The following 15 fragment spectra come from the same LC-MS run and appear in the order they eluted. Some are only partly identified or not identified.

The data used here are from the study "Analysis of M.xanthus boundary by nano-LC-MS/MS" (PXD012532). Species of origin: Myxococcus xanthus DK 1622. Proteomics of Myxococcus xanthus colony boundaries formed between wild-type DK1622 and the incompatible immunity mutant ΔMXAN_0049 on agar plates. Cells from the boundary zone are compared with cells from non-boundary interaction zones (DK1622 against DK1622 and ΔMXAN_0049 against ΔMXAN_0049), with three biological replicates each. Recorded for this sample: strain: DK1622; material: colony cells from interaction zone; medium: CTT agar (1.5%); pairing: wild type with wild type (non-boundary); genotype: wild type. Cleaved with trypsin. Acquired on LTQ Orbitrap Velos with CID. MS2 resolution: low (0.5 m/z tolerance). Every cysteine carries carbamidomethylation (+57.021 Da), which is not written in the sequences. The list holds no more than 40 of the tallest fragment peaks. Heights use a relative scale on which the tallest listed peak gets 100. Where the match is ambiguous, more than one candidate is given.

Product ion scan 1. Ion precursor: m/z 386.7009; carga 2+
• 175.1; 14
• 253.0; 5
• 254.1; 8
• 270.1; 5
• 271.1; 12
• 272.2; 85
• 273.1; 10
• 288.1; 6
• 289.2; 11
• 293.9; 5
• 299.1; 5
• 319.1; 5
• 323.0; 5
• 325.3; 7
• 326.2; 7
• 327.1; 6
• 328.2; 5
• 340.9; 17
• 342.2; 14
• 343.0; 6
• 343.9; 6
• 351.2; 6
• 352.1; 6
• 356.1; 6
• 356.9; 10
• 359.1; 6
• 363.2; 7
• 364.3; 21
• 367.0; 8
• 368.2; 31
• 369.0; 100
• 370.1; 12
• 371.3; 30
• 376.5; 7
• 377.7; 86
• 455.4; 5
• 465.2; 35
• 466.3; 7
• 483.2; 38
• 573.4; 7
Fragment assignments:
175.1  y1 +R
272.2  y2 +P
371.3  y3 +V
483.2  b5-H2O
377.7  precursor-H2O^2
Possible peptides:
1. EGNTVPR | 60%
Precursor neutral mass: 771.387 Da

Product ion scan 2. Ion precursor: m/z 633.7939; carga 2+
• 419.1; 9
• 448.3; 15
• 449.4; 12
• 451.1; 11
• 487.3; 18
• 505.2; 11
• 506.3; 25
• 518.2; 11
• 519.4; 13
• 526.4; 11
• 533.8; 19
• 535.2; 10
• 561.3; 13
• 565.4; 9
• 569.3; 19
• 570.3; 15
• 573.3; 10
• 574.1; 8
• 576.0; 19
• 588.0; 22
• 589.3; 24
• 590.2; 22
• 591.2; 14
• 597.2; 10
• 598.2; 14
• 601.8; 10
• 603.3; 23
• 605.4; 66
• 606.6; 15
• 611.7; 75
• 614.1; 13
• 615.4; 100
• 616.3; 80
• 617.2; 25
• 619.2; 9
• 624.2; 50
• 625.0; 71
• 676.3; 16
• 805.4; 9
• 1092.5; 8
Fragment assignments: none made
Possible peptides: unidentified
Precursor neutral mass: 1265.573 Da

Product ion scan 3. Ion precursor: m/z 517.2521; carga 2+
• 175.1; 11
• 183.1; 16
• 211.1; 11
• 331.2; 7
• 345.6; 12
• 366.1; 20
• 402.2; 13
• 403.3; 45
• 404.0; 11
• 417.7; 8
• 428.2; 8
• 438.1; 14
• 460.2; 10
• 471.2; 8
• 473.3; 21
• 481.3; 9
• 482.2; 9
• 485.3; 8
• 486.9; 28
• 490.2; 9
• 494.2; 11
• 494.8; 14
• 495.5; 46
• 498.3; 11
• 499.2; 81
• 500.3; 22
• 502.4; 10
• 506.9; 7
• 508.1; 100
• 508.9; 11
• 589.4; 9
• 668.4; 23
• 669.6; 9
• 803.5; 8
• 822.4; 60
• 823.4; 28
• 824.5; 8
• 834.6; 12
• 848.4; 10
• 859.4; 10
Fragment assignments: none made
Possible peptides: unknown
Precursor neutral mass: 1032.490 Da

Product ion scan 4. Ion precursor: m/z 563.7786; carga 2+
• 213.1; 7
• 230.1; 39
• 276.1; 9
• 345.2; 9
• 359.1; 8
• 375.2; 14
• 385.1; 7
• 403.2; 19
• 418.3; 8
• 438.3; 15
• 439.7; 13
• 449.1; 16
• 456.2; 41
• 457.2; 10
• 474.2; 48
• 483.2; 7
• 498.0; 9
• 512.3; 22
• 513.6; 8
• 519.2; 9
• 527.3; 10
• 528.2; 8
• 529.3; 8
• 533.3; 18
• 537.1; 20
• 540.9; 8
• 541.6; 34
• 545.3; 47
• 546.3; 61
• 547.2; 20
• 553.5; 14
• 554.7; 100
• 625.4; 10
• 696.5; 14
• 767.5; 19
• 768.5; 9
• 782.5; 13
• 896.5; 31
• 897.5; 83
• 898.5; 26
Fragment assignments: none made
Possible peptides: unknown
Precursor neutral mass: 1125.543 Da

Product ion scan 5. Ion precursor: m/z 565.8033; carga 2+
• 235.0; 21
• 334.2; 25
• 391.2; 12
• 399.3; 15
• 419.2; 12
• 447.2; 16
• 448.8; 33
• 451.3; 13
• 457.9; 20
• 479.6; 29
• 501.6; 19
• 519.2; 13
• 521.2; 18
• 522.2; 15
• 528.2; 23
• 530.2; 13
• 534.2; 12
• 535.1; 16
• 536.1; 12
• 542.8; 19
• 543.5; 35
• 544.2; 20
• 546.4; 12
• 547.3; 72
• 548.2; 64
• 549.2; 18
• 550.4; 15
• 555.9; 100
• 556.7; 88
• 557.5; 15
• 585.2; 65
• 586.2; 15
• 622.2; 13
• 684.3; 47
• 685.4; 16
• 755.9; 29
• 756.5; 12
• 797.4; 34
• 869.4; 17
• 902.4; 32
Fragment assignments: none made
Possible peptides: unknown
Precursor neutral mass: 1129.592 Da

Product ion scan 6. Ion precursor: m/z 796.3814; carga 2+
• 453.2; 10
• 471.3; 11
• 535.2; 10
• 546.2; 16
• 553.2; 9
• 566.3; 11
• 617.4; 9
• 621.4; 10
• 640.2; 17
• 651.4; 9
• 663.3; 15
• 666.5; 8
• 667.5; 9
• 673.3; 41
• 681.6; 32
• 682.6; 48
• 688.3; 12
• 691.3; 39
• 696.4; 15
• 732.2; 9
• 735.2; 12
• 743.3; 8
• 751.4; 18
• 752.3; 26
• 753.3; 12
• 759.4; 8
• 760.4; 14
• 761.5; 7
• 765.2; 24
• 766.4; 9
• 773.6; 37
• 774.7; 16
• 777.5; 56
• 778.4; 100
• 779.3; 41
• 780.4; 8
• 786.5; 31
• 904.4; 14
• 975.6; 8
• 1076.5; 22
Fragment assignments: none made
Possible peptides: no confident match
Precursor neutral mass: 1590.748 Da

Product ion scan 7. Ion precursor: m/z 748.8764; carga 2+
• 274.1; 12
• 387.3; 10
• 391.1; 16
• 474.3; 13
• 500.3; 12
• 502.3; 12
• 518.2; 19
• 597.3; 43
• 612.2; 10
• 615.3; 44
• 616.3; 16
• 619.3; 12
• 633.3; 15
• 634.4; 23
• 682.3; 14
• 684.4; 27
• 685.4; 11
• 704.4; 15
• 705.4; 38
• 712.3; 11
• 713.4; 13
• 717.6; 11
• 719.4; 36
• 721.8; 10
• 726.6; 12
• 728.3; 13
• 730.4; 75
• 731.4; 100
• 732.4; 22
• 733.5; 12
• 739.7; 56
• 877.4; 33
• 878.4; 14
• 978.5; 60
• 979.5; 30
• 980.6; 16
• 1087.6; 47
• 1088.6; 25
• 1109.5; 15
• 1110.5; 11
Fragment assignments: none made
Possible peptides: no confident match
Precursor neutral mass: 1495.738 Da

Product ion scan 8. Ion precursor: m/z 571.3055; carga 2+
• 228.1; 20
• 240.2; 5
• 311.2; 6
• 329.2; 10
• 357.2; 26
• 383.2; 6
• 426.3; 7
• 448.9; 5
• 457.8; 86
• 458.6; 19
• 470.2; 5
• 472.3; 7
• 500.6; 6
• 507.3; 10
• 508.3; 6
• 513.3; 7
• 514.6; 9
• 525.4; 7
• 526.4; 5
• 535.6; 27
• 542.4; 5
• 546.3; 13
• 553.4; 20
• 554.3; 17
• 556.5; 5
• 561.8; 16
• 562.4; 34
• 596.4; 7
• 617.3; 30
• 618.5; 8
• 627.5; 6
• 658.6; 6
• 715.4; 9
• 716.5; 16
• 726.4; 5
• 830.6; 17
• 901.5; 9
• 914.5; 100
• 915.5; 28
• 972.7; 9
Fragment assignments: none made
Possible peptides: no reliable match
Precursor neutral mass: 1140.596 Da

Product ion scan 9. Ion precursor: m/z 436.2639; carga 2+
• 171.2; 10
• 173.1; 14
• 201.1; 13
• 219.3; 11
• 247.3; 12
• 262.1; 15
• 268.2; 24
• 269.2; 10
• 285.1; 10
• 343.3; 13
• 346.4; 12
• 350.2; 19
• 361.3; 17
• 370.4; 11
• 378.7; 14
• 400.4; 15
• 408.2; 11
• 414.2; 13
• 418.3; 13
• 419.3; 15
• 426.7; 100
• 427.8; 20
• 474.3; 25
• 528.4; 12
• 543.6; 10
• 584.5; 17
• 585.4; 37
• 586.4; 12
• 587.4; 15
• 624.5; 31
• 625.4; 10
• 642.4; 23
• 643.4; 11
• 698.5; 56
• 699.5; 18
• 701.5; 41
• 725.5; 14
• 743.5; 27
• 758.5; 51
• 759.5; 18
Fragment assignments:
262.1  y2 +DK
361.3  y3 +V
474.3  y4 +L
587.4  y5 +L
701.5  y6 +N
758.5  y7 +G
171.2  b2 +IG
285.1  b3 +N
725.5  b7
343.3  y3-H2O
268.2  b3-NH3
759.5  y7+i
Possible peptides:
1. IGNLLVDK | 99%
Precursor neutral mass: 870.513 Da

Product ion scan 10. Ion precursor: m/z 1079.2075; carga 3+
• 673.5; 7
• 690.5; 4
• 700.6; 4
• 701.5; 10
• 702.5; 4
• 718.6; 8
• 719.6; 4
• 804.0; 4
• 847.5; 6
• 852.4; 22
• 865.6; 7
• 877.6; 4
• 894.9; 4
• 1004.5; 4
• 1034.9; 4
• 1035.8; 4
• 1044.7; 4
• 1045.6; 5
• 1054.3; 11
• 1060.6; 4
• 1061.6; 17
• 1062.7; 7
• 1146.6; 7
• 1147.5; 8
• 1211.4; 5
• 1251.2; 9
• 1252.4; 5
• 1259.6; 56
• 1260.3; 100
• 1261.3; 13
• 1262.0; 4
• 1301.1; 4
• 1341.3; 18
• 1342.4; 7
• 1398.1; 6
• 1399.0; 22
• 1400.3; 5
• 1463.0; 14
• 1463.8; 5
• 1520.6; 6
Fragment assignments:
1054.3  y18^2
1146.6  y20^2 +GQ
1211.4  y21^2 +E
1259.6  y22^2 +P
1341.3  y23^2 +Y
1398.1  y24^2 +N
1463.0  y25^2 +E
701.5  b6-NH3
702.5  b6-NH3+i
Possible peptides:
1. VVLENYPEGQTELLEVQNHPQKPEMGTR | 90%
Precursor neutral mass: 3234.601 Da

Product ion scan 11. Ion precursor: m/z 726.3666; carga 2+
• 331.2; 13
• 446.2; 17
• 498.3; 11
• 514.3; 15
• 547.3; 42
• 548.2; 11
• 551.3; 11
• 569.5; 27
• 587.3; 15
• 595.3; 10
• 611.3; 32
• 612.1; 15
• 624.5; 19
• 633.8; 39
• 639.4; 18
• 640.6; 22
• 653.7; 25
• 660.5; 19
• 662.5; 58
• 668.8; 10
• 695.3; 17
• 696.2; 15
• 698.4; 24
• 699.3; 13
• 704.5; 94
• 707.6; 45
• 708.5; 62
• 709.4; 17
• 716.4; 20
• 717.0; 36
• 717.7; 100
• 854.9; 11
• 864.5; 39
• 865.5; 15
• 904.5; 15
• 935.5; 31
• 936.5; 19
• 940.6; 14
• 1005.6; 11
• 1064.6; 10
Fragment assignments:
331.2  y3 +VGR
935.5  y8
633.8  y11^2 +VCA
639.4  b11^2
698.4  y6-NH3
446.2  b3 or y4
717.7  precursor-H2O^2
699.3  y6-NH3+i
936.5  y8+i
Possible peptides:
1. WVCAYGLRDVGR | 60%
Precursor neutral mass: 1450.719 Da

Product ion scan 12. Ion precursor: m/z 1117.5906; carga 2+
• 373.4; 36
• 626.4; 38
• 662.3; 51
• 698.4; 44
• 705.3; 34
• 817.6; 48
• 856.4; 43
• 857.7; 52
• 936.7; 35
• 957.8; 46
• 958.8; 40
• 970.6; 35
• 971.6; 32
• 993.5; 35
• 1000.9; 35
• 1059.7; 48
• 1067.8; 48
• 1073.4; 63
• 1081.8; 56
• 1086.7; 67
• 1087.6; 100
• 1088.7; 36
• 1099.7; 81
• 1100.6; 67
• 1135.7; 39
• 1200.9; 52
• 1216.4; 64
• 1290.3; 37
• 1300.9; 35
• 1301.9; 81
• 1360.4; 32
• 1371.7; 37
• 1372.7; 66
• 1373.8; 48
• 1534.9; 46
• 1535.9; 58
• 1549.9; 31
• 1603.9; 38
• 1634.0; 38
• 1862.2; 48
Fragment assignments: none made
Possible peptides: no reliable match
Precursor neutral mass: 2233.167 Da

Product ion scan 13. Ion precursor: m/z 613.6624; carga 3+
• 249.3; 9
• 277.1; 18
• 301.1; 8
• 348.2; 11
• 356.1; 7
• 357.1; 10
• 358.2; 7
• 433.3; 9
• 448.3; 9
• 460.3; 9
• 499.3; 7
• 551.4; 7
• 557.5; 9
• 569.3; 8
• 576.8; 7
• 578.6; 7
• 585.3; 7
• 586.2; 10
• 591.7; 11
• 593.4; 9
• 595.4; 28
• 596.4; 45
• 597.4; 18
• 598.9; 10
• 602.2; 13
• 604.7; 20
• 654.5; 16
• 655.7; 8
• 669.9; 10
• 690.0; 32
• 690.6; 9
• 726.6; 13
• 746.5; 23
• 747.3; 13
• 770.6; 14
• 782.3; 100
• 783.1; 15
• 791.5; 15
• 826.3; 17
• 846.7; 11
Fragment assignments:
596.4  y6
654.5  y13^2
690.0  y14^2 +A
782.3  y16^2 +AL
846.7  y17^2 +E
277.1  b2 +FE
348.2  b3 +A
726.6  b14^2
585.3  b6-H2O
249.3  a2
597.4  y6+i
Possible peptides:
1. FEALAANDALVQAHGALK | 90%
Precursor neutral mass: 1837.965 Da

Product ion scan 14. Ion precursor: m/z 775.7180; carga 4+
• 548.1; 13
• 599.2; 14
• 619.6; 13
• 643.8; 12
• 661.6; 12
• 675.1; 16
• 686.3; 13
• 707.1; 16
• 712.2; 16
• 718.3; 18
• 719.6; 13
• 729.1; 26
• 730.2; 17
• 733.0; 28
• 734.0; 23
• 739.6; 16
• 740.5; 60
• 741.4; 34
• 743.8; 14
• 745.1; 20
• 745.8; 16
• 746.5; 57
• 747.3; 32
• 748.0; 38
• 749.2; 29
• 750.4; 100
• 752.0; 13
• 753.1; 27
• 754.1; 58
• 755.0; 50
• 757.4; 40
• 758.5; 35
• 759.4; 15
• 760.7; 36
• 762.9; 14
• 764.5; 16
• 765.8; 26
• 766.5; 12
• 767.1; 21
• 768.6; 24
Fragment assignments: none made
Possible peptides: no reliable match
Precursor neutral mass: 3098.843 Da

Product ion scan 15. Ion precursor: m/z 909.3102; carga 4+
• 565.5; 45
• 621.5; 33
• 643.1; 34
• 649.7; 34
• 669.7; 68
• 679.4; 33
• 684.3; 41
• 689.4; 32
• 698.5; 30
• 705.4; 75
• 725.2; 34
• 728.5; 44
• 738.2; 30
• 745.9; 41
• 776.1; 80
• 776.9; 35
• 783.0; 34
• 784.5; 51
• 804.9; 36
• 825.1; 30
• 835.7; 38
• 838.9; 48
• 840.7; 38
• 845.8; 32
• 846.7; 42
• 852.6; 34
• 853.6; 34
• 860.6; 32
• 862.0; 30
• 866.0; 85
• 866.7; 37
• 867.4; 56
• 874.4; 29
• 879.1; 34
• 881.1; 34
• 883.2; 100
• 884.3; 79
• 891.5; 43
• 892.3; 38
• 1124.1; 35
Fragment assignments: none made
Possible peptides: none found
Precursor neutral mass: 3633.212 Da